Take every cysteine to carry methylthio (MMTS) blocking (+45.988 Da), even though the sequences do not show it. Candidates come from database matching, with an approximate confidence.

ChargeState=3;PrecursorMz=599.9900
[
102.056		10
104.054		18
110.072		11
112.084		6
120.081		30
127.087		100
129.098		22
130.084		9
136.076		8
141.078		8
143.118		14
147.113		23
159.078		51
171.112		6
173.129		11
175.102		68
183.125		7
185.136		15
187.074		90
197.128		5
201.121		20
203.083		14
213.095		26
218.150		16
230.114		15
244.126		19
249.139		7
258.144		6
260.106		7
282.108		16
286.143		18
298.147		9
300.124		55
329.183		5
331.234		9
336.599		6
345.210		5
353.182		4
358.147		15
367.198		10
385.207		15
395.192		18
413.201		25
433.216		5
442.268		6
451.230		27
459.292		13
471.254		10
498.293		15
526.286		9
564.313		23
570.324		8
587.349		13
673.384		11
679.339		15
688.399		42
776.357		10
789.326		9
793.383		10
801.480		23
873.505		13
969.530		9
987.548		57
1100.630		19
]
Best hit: DAVPDSLLGELTQQLAK
Conf.: 99%
Elemental formula: C78H132N20O28; Precursor mass error: -2.1 ppm; Share of listed intensity explained: 40%; Taxon: Gallus gallus; Residues the ladder does not order: D1-A2, P4-L7, G9-E10
Peak labels: 147.11 y1; 218.15 y2; 331.23 y3; 459.29 y4; 587.35 y5; 688.40 y6; 801.48 y7; 987.55 y9; 1100.63 y10; 187.07 b2; 286.14 b3; 201.12 y2-NH3; 442.27 y4-NH3; 570.32 y5-NH3; 969.53 y9-H2O; 159.08 a2; 258.14 a3; 413.20 int. PDSL; 471.25 int. LTQQ; 526.29 int. PDSLL; 102.06 imm(E)

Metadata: Source organism: Gallus gallus. Conditions of this sample: strain: specific-pathogen-free White Leghorn; material: spleen; time: 4 days post-infection. The peptides come from proteins digested with trypsin. MS instrument: Q Exactive.